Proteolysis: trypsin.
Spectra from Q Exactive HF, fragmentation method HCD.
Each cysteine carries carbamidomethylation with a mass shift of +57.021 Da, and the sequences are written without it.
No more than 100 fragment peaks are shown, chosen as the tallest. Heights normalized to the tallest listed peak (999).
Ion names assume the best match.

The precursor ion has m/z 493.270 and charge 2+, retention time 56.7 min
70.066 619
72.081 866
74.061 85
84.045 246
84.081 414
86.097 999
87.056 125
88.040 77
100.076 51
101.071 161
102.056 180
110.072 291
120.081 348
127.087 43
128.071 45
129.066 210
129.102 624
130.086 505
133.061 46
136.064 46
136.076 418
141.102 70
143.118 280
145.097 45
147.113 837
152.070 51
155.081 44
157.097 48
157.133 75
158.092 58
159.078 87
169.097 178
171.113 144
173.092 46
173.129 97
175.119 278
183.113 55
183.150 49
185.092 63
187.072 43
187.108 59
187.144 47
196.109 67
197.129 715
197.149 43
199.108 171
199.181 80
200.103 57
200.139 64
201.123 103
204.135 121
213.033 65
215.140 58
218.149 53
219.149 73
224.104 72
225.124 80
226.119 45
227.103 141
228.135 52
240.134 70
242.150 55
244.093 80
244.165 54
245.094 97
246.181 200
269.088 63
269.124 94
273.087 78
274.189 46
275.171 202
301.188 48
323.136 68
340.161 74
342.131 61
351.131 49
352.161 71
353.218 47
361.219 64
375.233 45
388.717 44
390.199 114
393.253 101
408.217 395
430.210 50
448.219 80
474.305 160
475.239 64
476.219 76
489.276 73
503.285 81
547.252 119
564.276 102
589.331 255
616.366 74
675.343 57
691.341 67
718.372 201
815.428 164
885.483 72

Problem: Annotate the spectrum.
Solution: P immonium 70.066; V immonium 72.081; E-H2O immonium 84.045; L/I immonium 86.097; D immonium 88.040; E immonium 102.056; a2 143.118; y1-NH3 158.092; b2 171.113; y1 175.119; y2 274.189; internal PED 342.131; y3 361.219; y7++ 408.217; y4 474.305; y5 589.331; y6 718.372; y7 815.428

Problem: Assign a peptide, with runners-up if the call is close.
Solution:
  VAPEDISVR | 99%

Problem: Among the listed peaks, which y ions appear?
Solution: y1, y2, y3, y4, y5, y6 and y7.